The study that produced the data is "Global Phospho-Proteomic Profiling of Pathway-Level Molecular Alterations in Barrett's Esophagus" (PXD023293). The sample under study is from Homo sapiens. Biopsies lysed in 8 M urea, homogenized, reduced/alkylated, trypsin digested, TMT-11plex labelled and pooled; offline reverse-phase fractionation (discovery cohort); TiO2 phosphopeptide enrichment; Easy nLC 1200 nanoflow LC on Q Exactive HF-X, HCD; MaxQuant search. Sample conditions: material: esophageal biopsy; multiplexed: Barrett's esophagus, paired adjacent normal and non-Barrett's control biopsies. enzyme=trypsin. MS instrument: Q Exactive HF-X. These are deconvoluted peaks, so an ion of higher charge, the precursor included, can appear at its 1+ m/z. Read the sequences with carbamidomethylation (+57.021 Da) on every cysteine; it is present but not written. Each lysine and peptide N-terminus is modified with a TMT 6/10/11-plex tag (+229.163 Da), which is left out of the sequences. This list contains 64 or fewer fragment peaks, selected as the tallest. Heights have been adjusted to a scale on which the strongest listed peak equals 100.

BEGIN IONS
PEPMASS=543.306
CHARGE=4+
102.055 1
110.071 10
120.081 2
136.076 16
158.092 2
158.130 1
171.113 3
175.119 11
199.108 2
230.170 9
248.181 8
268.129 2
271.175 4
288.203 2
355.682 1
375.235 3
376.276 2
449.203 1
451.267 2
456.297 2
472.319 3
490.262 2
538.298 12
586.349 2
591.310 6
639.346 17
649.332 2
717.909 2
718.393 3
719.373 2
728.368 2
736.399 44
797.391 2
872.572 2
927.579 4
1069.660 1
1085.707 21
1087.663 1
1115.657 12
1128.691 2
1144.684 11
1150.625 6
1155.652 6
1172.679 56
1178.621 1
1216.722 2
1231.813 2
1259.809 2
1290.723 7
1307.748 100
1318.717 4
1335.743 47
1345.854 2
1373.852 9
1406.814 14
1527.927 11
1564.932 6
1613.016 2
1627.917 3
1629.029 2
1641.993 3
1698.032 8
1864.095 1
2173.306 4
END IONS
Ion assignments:
* 175.119 = y1 +R
* 288.203 = y2 +L
* 451.267 = y3 +Y
* 538.298 = y4 +S
* 639.346 = y5 +T
* 736.399 = y6 +P
* 872.572 = b3 +RKE
* 1115.657 = b6 +GGE
* 1172.679 = b7 +G
* 1335.743 = b8 +Y
* 717.909 = b9²⁺ +V
* 158.092 = y1-NH3
* 271.175 = y2-NH3
* 718.393 = y6-H2O
* 719.373 = y6-NH3
* 456.297 = b4-H2O²⁺
* 1155.652 = b7-NH3
* 1318.717 = b8-NH3
* 1087.663 = a6
* 1144.684 = a7
* 1307.748 = a8
* 171.113 = internal PT-CO
* 199.108 = internal PT
* 449.203 = internal EGYV
* 102.055 = immonium E
* 136.076 = immonium Y
* 230.170 = whole tag
Candidate sequences:
- RKEGGEGYVPTSYLR: firm, 99%
Modified residues: only the fixed ones | Explained intensity: 70% | Protein: Cdc42-interacting protein 4 (TRIP10, Q15642) | Residues: 583-597 | Taxon: Homo sapiens | Order not fixed by the main ion series: R1-E3, G4-E6